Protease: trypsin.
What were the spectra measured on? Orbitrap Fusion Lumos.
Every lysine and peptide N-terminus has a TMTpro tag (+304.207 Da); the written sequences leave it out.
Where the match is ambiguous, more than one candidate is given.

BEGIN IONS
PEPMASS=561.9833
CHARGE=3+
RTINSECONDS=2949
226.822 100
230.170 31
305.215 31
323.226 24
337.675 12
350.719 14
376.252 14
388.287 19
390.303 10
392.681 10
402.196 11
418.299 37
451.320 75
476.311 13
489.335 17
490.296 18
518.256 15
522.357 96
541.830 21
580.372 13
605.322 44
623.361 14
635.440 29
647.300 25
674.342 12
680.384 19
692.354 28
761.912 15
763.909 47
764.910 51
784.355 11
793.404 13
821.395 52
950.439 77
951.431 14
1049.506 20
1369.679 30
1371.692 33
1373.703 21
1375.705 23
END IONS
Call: GQDSEEVIAK
Certainty: high, 99%
Calculated monoisotopic mass: 1682.9336 Da | Explained intensity: 43% | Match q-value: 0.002 | Precursor neutral mass: 1682.928 Da | Residues whose order the peaks leave open: G1-Q2
What each peak is:
  451.320 y(1)
  522.357 y(2)
  635.440 y(3)
  490.296 b(2)
  605.322 b(3)
  692.354 b(4)
  821.395 b(5)
  950.439 b(6)
  1049.506 b(7)
  674.342 b(4)-H2O
  793.404 a(5)
  305.215 intact tag